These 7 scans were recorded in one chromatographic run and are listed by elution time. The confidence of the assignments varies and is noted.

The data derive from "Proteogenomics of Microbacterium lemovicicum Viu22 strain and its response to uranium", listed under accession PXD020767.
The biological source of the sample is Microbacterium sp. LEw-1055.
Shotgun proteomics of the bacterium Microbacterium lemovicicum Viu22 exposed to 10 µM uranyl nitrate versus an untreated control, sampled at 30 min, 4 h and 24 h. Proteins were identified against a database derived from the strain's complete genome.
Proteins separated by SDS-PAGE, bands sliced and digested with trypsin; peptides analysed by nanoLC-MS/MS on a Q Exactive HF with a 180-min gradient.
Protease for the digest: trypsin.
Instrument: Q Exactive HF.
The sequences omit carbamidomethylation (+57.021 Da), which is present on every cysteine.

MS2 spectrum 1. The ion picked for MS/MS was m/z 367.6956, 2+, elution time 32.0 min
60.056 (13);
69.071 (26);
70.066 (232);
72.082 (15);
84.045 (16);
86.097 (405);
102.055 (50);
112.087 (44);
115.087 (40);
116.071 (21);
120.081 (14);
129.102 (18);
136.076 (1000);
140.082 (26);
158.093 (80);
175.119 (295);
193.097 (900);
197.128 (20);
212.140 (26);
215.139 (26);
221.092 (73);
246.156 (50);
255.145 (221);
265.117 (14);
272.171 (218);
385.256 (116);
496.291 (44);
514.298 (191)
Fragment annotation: nothing assigned
Sequences that fit: unknown

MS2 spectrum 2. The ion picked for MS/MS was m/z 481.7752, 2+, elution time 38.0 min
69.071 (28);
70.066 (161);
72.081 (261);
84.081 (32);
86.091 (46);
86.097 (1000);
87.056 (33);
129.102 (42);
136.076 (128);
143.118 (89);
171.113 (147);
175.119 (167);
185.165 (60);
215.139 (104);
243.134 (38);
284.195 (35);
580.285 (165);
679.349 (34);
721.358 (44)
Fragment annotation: 175.119 y1 +R, 580.285 y5, 679.349 y6 +V, 171.113 b2 +VA, 284.195 b3 +I, 143.118 a2, 72.081 immonium V, 86.097 immonium L/I, 87.056 immonium N, 136.076 immonium Y
Sequences that fit:
1. VAIVGANYR (medium, 65%)
2. something unlisted (very low, 35%)

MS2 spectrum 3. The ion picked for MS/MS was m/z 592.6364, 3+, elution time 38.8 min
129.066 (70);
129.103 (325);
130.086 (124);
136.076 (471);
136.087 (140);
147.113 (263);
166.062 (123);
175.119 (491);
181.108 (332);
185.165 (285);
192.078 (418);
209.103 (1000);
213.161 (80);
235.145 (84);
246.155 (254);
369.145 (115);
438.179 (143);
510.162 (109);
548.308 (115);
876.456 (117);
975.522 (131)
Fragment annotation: nothing assigned
Sequences that fit: not identified

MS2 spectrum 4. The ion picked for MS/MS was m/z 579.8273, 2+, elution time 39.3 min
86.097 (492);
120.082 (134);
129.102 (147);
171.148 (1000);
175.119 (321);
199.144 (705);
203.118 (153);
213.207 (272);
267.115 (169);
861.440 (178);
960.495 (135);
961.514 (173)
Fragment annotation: 175.119 y1 +R, 861.440 y8, 960.495 y9 +V, 199.144 b2 +VV, 171.148 a2, 86.097 immonium L/I
Sequences that fit:
1. VVVNELAGTTR (medium, 80%)
2. something unlisted (very low, 20%)

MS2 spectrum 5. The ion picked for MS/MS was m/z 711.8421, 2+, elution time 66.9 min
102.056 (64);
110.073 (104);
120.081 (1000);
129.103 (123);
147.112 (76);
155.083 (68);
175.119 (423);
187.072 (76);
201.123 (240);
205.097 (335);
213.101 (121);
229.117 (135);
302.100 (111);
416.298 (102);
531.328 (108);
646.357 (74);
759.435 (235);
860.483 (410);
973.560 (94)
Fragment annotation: nothing assigned
Sequences that fit: no confident match
A peptide near this m/z would explain some peaks: FGEDLTLDDLKR (2+, m/z 711.37): 175.119 y1, 205.097 b2, 416.298 y3, 531.328 y4, 646.357 y5, 759.435 y6, 860.483 y7

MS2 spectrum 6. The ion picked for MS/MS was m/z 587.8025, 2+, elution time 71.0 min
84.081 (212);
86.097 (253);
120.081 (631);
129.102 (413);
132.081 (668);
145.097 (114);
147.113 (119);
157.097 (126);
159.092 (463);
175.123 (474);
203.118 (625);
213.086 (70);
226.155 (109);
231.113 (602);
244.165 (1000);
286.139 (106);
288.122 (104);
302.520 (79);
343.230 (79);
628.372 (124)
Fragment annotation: 147.113 y1 +K, 244.165 y2 +P, 129.102 y1-H2O, 226.155 y2-H2O, 84.081 immonium K-NH3
Sequences that fit:
1. KDETATVDAPK (low, 60%)
2. something unlisted (low, 40%)

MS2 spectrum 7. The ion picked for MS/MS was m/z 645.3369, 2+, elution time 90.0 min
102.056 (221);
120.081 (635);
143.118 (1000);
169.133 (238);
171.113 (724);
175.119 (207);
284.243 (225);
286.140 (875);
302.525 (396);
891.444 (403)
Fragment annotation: 175.119 y1 +R, 891.444 y7, 171.113 b2 +GL, 286.140 b3 +D, 143.118 a2
Sequences that fit:
1. GLDLPVYWGNR (fairly high, 85%)
2. something unlisted (very low, 15%)